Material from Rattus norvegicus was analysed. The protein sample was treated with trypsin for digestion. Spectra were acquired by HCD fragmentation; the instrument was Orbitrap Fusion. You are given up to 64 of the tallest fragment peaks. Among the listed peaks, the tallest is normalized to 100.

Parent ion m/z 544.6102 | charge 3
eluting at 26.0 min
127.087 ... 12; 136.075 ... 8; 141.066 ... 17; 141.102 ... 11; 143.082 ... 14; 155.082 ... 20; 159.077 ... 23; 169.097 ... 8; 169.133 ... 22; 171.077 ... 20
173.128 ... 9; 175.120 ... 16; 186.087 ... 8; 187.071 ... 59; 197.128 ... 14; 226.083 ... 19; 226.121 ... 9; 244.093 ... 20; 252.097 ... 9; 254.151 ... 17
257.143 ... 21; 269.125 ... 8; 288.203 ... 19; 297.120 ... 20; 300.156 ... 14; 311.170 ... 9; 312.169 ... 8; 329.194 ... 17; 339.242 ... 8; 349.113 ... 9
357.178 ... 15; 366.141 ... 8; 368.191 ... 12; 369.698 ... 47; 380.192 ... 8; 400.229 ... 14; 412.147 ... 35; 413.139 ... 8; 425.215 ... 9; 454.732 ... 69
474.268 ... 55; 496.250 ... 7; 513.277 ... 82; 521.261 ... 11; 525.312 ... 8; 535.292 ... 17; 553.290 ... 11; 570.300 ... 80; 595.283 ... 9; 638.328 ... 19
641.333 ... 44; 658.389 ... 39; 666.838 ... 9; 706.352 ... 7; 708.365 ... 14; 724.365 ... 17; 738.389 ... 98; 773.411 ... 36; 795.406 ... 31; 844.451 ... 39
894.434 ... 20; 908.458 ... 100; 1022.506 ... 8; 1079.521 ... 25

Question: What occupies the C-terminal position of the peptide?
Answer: The residue is arginine (R).

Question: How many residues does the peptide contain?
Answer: The peptide has 18 residues.

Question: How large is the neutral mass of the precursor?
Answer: 1630.809 Da; that is (m/z − 1.00728) times 3.

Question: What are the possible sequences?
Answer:
  GELGPVGNP[Oxidation]GPAGP[Oxidation]AGPR (very likely)

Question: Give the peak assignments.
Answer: internal-GP-CO (127.087); internal-PA-CO (141.102); internal-P[Oxidation]G-CO (143.082); internal-GP (155.082); a2 (159.077); internal-PA (169.097); internal-PV-CO (169.133); internal-P[Oxidation]G (171.077); y1 (175.120); b2 (187.071); internal-PV (197.128); internal-GPA (226.121); internal-GPV (254.151); y5^2 (257.143); b3 (300.156); internal-GPVG (311.170); y3-NH3 (312.169); y3 (329.194); b4 (357.178); internal-PVGN (368.191); y8^2 (369.698); y4 (400.229); y10^2 (454.732); y5-NH3 (496.250); y5 (513.277); b6-H2O (535.292); b6 (553.290); y6 (570.300); y14^2 (638.328); y7 (641.333); y15^2 (666.838); b8-H2O (706.352); b8 (724.365); y8 (738.389); y9 (795.406); b10 (894.434); y10 (908.458); y11 (1022.506); y12 (1079.521)

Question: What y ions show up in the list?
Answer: y1, y3, y4, y5, y6, y7, y8, y9, y10, y11, y12, y14 and y15.